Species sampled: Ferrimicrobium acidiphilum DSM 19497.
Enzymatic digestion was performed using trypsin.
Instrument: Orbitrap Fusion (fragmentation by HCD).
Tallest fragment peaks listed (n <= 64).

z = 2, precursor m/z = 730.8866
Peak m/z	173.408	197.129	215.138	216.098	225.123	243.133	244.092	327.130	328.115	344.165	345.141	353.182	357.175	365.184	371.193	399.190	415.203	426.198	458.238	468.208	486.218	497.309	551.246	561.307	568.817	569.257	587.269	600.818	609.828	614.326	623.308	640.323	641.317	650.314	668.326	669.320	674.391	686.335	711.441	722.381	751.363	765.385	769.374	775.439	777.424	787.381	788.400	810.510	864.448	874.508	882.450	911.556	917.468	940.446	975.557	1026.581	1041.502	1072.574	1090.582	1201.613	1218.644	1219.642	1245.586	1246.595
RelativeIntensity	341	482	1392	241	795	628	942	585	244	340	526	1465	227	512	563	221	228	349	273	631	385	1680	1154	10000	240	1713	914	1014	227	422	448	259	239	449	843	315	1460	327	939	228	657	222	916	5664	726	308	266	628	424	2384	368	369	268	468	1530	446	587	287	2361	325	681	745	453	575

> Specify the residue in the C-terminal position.
It is lysine (K).

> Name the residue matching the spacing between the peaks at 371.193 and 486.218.
Gap: 115.025 | Match: aspartate (D) | Residue mass: 115.027

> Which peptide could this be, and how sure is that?
EIQDTVTIPVM(ox)AK
Confidence: 99%

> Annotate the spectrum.
561.307 y5, 775.439 y7, 874.508 y8, 1090.582 y10, 569.257 b5-18, 497.309 y5-64, 975.557 y9, 353.182 b3-18, 674.391 y6, 215.138 a2, 600.818 y11-18^2, 244.092 internal QD, 711.441 y7-64, 769.374 b7-18, 587.269 b5, 668.326 b6-18, 225.123 b2-18, 1219.642 y11 isotope, 1218.644 y11, 468.208 b4-18, 243.133 b2, 810.510 y8-64, 327.130 internal QDT-18, 371.193 b3, 345.141 internal QDT, 365.184 y3, 197.129 internal PV, 1026.581 y10-64, 486.218 b4, 911.556 y9-64, 882.450 b8-18, 344.165 internal PVM(ox), 686.335 b6, 1201.613 y11-17, 787.381 b7, 1072.574 y10-18, 216.098 internal QD-28, 722.381 p-17^2, 415.203 internal PVM(ox)A, 609.828 y11^2, 357.175 internal IQD

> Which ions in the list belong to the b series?
b2, b3, b4, b5, b6 and b7.

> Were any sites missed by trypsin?
None.

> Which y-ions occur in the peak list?
y3, y5, y6, y7, y8, y9, y10 and y11.